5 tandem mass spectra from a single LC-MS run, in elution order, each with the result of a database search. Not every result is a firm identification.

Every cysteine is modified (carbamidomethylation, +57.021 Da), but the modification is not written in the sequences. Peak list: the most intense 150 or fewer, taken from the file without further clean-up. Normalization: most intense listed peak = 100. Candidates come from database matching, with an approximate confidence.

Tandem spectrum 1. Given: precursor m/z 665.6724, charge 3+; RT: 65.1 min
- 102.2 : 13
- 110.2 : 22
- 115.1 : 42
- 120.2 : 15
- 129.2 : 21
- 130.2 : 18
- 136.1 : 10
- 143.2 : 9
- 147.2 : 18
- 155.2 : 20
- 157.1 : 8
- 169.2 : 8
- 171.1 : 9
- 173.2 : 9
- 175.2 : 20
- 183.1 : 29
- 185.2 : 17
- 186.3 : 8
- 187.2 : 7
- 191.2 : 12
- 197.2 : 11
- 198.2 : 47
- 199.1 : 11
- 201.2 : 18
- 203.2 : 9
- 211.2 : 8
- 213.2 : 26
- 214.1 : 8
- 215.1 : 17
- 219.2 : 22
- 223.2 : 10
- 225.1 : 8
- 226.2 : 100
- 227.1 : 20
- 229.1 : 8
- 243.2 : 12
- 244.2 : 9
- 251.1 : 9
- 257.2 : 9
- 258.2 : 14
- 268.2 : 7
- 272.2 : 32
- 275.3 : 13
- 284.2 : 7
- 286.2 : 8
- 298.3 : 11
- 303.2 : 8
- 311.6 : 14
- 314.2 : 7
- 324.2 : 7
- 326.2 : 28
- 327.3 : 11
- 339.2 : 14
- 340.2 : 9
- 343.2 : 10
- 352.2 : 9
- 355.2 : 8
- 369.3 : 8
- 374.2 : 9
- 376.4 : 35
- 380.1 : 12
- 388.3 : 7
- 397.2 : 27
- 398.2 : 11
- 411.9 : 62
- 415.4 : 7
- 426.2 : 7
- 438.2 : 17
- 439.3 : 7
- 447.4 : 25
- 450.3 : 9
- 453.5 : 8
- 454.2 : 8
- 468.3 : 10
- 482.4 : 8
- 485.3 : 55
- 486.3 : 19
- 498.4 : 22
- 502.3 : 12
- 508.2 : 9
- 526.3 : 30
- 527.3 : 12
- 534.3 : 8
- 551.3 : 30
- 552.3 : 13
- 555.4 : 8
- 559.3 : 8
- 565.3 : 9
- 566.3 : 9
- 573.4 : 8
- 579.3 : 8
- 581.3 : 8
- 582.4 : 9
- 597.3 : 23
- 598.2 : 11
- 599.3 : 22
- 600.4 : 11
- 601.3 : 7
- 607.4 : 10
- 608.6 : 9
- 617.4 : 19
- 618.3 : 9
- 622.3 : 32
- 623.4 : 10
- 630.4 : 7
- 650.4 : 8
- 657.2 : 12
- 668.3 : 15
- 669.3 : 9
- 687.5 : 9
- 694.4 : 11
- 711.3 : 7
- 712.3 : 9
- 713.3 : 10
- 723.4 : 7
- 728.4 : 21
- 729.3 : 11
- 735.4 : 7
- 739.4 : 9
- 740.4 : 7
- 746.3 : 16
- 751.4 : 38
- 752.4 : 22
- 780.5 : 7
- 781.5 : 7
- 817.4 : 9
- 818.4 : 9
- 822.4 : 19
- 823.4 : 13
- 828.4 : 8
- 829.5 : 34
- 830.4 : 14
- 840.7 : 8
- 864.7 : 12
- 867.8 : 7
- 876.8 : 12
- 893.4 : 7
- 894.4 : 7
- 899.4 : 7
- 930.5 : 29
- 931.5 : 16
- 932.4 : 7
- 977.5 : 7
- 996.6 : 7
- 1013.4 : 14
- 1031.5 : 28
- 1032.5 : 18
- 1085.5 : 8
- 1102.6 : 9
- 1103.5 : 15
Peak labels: y(1) +K at 147.2; y(2) +Q at 275.3; y(3) +L at 388.3; y(4) +P at 485.3; y(5) +N at 599.3; y(6) +E at 728.4; y(7) +T at 829.5; y(7)++ at 415.4; y(8) +T at 930.5; y(9) +T at 1031.5; y(10) +A at 1102.6; y(13)++ +EAA at 687.5; b(2) +[+26.0157]-AQ at 226.2; b(4) +PD at 438.2; b(5) +L at 551.3; b(6) +A at 622.3; b(7) +E at 751.4; b(7)++ at 376.4; b(8) +A at 822.4; b(8)++ at 411.9; b(9) +A at 893.4; b(9)++ at 447.4; y(1)-H2O at 129.2; y(2)-H2O at 257.2; y(2)-NH3 at 258.2; y(4)-NH3 at 468.3; y(5)-H2O at 581.3; y(10)-NH3 at 1085.5; b(5)-NH3 at 534.3; a(2) at 198.2; y(4) isotope at 486.3; b(5) isotope at 552.3; y(5) isotope at 600.4; b(6) isotope at 623.4; y(6) isotope at 729.3; b(7) isotope at 752.4; b(8) isotope at 823.4; y(7) isotope at 830.4; y(8) isotope at 931.5; y(9) isotope at 1032.5
Candidates:
* [+26.0157]-AQPDLAEAAATTTENPLQK	0.90
Monoisotopic mass: 1993.9956 Da
Cleavages seen: 16 of 18
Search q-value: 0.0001

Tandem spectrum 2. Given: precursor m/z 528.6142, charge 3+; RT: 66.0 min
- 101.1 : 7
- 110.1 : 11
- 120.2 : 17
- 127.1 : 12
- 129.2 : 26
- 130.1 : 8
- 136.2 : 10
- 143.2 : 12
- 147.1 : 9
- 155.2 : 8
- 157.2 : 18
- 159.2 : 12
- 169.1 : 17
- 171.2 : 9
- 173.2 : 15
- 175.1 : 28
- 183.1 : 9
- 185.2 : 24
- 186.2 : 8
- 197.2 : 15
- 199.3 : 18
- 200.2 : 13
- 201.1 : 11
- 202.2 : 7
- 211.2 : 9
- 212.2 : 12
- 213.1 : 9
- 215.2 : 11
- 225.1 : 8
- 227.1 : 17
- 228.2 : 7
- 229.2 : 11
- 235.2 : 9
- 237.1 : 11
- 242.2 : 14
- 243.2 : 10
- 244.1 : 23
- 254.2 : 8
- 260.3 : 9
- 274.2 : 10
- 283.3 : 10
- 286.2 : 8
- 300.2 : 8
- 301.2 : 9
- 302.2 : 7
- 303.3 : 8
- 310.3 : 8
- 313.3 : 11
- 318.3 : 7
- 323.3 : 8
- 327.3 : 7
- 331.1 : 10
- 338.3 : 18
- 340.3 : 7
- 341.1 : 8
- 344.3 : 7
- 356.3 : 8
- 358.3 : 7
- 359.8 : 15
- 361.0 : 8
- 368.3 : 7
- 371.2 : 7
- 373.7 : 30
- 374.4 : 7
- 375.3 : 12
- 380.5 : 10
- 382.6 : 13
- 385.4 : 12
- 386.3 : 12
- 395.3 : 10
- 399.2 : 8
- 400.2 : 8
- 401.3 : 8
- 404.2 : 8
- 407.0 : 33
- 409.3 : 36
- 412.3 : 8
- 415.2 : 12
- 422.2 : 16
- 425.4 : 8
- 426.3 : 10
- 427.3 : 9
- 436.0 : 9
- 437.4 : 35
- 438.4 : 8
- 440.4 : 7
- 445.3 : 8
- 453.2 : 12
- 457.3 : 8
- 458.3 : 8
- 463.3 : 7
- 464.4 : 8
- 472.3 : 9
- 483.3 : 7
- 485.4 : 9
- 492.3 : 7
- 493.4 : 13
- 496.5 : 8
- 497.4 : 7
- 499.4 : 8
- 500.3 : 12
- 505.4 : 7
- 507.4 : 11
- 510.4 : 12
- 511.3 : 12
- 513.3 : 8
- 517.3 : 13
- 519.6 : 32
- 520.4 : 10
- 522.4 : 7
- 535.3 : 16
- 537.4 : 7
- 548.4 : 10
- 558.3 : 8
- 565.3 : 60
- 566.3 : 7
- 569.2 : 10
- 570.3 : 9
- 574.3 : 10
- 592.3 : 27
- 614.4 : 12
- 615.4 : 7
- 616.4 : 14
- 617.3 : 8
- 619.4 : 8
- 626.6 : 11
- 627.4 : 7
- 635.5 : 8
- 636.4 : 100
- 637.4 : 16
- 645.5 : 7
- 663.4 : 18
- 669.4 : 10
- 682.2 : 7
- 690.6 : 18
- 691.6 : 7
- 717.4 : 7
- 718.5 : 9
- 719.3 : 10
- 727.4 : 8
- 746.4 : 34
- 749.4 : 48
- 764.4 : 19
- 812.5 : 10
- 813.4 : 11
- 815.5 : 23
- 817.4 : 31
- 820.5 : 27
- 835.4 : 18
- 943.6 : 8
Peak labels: y(1) +R at 175.1; y(2) +Y at 338.3; y(3) +V at 437.4; y(4) +Q at 565.3; y(5) +A at 636.4; y(6) +L at 749.4; y(7) +A at 820.5; b(2) +[+42.0106]-GH at 237.1; b(4) +NA at 422.2; b(5) +L at 535.3; b(6) +G at 592.3; b(7) +A at 663.4; b(8) +T at 764.4; b(9) +A at 835.4; b(11)++ +LA at 510.4; y(1)-H2O at 157.2; b(4)-H2O at 404.2; b(5)-H2O at 517.3; b(8)-H2O at 746.4; b(8)-H2O++ at 373.7; b(9)-H2O at 817.4; b(9)-H2O++ at 409.3; b(6)-H2O or b(12)++ at 574.3; imm. H at 110.1; imm. Y at 136.2; y(3) isotope at 438.4; y(4) isotope at 566.3; y(5) isotope at 637.4
Candidates:
* [+42.0106]-GHNALGATALAQVYR	0.50

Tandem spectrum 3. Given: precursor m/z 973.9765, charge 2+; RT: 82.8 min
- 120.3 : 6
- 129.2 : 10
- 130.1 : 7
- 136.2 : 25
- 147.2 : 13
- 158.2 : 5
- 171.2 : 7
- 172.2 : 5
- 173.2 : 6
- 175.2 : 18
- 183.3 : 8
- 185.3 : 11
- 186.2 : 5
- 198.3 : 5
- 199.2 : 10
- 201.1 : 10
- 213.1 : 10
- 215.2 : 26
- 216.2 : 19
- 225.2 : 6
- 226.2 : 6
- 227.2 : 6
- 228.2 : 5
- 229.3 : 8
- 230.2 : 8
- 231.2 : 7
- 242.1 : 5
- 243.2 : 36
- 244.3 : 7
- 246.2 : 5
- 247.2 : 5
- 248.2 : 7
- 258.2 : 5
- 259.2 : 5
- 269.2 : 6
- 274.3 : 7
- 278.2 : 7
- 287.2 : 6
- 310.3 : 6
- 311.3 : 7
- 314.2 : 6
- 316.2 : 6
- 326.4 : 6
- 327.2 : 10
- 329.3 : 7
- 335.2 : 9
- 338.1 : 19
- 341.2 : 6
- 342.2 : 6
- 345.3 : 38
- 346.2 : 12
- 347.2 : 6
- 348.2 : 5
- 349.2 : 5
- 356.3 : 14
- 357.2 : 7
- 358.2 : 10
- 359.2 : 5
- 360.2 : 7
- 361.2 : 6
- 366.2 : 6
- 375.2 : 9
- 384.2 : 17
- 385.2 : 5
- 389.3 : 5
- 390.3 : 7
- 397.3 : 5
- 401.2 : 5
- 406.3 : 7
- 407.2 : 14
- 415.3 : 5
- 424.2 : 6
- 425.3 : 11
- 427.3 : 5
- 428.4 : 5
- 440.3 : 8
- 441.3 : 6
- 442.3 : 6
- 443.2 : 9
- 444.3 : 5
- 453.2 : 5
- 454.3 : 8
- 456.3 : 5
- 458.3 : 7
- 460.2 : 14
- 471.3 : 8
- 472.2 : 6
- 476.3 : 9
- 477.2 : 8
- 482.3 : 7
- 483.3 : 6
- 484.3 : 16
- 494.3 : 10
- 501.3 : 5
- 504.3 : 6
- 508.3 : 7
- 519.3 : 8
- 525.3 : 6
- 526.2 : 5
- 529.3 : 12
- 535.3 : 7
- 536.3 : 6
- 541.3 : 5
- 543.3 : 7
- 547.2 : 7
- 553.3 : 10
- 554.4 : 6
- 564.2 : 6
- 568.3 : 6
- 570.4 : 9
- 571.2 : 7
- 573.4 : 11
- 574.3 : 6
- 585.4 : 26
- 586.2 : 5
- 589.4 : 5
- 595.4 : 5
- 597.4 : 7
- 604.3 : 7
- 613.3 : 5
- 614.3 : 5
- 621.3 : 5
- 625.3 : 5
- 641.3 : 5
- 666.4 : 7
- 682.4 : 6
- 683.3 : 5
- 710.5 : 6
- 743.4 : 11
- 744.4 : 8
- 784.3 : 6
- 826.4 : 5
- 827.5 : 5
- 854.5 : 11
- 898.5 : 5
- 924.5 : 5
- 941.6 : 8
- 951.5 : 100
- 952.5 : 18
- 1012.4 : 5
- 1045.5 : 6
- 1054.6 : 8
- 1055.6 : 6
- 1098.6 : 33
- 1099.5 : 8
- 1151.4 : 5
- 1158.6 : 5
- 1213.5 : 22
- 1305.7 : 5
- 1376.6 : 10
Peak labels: y(1) +R at 175.2; y(2) +V at 274.3; y(4) +PI at 484.3; y(5) +T at 585.4; y(6) +D[-18.0106] at 682.4; y(8) +GD at 854.5; y(9) +P at 951.5; y(9)++ at 476.3; y(10) +F at 1098.6; y(11) +D at 1213.5; y(12) +Y at 1376.6; b(2) +EL at 243.2; b(3) +L at 356.3; b(4) +S at 443.2; b(2)-H2O at 225.2; b(3)-H2O at 338.1; b(4)-H2O at 425.3; b(5)-H2O at 553.3; a(2) at 215.2; a(4) at 415.3; a(5) at 543.3; imm. Y at 136.2; y(5) isotope at 586.2; y(9) isotope at 952.5; y(10) isotope at 1099.5
Candidates:
* ELLSQYDFPGDD[-18.0106]TPIVR	0.70
* ELLSQYDFPGD[-18.0106]DTPIVR	0.20

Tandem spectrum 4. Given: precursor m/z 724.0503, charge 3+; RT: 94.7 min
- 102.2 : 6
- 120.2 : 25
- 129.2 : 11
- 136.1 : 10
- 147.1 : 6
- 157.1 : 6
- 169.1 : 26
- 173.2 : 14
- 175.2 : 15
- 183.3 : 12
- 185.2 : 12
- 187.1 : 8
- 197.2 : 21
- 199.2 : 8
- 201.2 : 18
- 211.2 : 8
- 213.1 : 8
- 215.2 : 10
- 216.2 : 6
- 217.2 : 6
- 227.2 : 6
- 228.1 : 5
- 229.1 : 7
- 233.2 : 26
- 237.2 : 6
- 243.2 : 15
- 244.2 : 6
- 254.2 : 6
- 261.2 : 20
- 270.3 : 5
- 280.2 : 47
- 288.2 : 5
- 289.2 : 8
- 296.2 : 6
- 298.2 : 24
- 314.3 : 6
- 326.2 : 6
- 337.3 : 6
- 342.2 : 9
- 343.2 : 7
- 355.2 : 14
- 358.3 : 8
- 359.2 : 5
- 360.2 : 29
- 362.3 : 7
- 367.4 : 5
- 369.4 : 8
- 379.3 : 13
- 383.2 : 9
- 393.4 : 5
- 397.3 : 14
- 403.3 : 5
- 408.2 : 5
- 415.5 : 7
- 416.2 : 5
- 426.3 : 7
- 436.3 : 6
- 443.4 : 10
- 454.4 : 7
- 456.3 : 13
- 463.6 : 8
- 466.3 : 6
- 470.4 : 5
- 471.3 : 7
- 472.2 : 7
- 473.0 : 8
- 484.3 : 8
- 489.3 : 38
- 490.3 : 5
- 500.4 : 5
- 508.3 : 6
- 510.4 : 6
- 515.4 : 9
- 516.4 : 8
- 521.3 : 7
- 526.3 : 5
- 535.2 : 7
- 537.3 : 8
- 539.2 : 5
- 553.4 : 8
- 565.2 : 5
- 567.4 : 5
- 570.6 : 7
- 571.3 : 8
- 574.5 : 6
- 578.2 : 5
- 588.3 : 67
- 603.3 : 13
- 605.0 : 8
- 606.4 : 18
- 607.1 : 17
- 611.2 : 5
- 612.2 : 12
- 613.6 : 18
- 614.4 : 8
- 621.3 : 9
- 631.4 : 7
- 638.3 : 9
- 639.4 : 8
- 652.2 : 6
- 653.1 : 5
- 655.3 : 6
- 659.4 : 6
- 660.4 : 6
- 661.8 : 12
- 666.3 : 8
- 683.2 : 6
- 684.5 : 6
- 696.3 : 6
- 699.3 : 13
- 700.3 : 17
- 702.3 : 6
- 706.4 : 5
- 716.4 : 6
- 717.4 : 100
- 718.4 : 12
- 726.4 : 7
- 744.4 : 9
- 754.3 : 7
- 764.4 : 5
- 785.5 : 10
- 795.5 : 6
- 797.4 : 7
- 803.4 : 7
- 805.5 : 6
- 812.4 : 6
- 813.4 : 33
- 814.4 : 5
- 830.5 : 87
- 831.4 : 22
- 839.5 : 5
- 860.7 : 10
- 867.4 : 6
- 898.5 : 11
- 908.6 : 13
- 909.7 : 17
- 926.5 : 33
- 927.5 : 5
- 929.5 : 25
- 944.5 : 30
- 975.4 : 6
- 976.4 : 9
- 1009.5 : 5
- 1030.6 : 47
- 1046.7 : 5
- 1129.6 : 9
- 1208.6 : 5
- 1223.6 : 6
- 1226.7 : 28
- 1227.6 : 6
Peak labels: y(1) +R at 175.2; y(2) +N at 289.2; y(3) +A at 360.2; y(4) +E at 489.3; y(6) +EV at 717.4; y(7) +I at 830.5; y(8) +V at 929.5; y(9) +T at 1030.6; y(10) +V at 1129.6; y(11) +P at 1226.7; b(2) +IF at 261.2; b(3) +T at 362.3; b(7) at 744.4; b(9) +SI at 944.5; b(12)++ +PVT at 621.3; y(1)-H2O at 157.1; y(3)-H2O at 342.2; y(7)-H2O at 812.4; y(11)-H2O++ at 605.0; b(2)-H2O at 243.2; b(8)-H2O at 813.4; b(9)-H2O at 926.5; a(2) at 233.2; y(5) or b(5) at 588.3; imm. F at 120.2; y(4) isotope at 490.3; y(6) isotope at 718.4; b(8)-H2O isotope at 814.4; b(9)-H2O isotope at 927.5; y(11) isotope at 1227.6
Candidates:
* IFTED[-18.0106]GVSIPVTVIEVEANR	0.30
* IFTEDGVS[-18.0106]IPVTVIEVEANR	0.25
* IFTE[-18.0106]DGVSIPVTVIEVEANR	0.20
* IFT[-18.0106]EDGVSIPVTVIEVEANR	0.10

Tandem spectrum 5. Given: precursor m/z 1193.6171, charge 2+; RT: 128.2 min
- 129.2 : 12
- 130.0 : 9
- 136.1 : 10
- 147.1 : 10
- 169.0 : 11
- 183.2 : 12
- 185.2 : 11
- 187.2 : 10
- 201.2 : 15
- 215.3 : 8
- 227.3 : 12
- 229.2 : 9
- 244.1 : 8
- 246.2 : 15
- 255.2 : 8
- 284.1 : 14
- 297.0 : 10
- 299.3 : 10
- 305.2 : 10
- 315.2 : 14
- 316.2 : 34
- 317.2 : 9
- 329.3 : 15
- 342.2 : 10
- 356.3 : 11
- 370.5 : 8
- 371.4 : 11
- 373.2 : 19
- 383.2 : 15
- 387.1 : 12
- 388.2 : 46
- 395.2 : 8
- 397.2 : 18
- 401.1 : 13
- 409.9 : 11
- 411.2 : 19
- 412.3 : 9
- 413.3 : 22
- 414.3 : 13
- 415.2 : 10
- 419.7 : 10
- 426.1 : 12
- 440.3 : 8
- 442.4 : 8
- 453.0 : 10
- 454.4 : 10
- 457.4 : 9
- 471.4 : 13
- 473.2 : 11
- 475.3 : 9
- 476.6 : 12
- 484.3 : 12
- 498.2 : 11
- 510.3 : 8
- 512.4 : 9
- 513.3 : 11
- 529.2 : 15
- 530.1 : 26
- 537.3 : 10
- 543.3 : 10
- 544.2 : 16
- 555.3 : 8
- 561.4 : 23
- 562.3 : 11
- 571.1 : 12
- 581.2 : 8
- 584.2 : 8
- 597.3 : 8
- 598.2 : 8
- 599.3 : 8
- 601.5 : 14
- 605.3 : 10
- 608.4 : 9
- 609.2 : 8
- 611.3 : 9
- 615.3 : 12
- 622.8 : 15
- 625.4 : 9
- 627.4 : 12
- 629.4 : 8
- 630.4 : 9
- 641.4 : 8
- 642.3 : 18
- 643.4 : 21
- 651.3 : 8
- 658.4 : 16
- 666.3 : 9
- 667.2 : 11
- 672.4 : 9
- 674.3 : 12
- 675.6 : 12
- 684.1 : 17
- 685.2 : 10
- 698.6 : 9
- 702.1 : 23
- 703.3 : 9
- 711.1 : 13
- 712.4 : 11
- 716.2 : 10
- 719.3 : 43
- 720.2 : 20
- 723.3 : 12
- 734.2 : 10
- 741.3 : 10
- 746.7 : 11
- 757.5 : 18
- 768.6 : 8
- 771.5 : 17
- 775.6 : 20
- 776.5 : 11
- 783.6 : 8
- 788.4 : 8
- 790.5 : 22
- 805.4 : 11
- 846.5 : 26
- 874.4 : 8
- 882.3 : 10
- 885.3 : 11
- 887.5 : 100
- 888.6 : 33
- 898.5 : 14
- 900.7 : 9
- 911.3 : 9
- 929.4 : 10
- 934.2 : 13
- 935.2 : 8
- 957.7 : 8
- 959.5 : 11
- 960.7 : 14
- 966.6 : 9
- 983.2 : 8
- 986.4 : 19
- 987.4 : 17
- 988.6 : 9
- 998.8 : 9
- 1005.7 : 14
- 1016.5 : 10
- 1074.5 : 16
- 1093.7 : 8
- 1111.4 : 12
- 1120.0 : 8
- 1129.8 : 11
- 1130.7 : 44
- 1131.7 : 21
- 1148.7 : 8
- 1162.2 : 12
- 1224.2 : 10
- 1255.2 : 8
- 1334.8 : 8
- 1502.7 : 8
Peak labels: y(2) +VK at 246.2; y(5) +TDV at 561.4; y(7) +TL at 775.6; y(8) +A at 846.5; y(9) +L at 959.5; y(11) +GN at 1130.7; b(2) +AN[+0.9840] at 187.2; b(3) +E at 316.2; b(4) +V at 415.2; b(6) +DL at 643.4; y(2)-NH3 at 229.2; y(4)-H2O at 442.4; y(7)-H2O at 757.5; b(2)-H2O at 169.0; b(4)-H2O at 397.2; b(5)-NH3 at 513.3; b(6)-H2O at 625.4; a(6) at 615.3; y(5) isotope at 562.3; y(7) isotope at 776.5; y(11) isotope at 1131.7
Candidates:
* AN[+0.9840]EVDLLEEELGNLATLTDVVK	0.85
* ANEVDLLEEELGN[+0.9840]LATLTDVVK	0.05
Monoisotopic mass: 2385.2163 Da
Cleavages seen: 10 of 21

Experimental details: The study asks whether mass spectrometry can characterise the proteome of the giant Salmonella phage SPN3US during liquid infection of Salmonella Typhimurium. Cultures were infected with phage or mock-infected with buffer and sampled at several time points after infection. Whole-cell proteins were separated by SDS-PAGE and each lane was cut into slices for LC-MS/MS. The sample: organism: Salmonella enterica serovar Typhimurium; material: cells; medium: M9CA medium with glucose. The digest was prepared with trypsin. Acquisition instrument: Orbitrap Fusion Lumos. Expect fragment mass errors of up to 0.5 m/z.